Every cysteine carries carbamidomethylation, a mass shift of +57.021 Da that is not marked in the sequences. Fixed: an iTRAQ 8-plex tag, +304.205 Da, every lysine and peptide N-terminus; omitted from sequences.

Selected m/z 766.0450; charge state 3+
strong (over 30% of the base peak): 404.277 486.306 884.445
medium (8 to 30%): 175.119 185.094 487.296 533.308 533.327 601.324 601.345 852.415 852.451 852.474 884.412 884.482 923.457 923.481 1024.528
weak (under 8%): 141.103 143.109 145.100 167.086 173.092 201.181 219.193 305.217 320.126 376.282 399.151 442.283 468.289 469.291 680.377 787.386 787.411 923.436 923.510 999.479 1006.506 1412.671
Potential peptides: {"VEFGDATTTADPADDPTIR": "confident, 99%"}
Modified residues: only the fixed ones
Theoretical neutral mass: 2295.1173 Da
Intensity explained: 63%
Bond coverage: 11 of 18
Protein match: Pyrophosphate--fructose 6-phosphate 1-phosphotransferase subunit alpha (PFP-ALPHA, A0A445B0R4)
Neutral mass: 2295.113 Da
Stretches of unproven order: F3-D5, T8-A10, A13-D14, P16-I18
What each peak is:
internal AT: 173.092
y1: 175.119
internal FGD: 320.126
a1: 376.282
internal DPAD: 399.151
b1: 404.277
y4-H2O: 468.289
y4: 486.306
b2: 533.327
y5: 601.324
y7: 787.386
b5: 852.451
y8: 884.445
b6: 923.481
y9: 999.479
b7-H2O: 1006.506
b7: 1024.528
b11: 1412.671

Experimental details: Source organism: Arachis hypogaea. Enzymatic digestion was performed using trypsin. Acquisition was done on TripleTOF 5600.